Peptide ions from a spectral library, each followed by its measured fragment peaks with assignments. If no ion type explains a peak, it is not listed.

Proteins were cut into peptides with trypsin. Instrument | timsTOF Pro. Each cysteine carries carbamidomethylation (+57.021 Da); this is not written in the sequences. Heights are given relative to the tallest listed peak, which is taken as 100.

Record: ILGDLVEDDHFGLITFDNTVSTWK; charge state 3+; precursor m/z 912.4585
371.227 1 a4
399.223 7 b4
484.314 5 a5
512.307 3 b5
521.272 5 y4
611.375 2 b6
620.337 3 y5
712.883 2 y12++
835.430 5 y7
940.957 2 y16++
950.458 8 y8
1062.993 9 y18++
1097.519 4 y9
1098.532 5 y9 13C
1198.575 15 y10
1226.586 4 y21++
1311.630 19 b12
1424.704 13 b13
1537.792 10 b14
1638.836 9 b15
2124.979 26 y18
2224.046 22 y19
2337.138 15 y20
2491.161 4 y22-H2O
2509.176 100 y22
2622.269 25 y23
2735.350 37 prec
Confidence: firm

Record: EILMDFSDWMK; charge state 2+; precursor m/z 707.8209
215.139 11 a2
243.134 21 b2
245.133 9 int. LM
350.134 9 int. DFS
360.161 8 int. LMD
464.234 11 y3
465.162 7 int. DFSD
487.261 7 b4
536.218 11 int. FSDW
579.268 7 y4
586.757 9 y9++
666.284 9 y5
813.364 53 y6
928.385 82 y7
1059.429 95 y8
1172.518 100 y9
Confidence: firm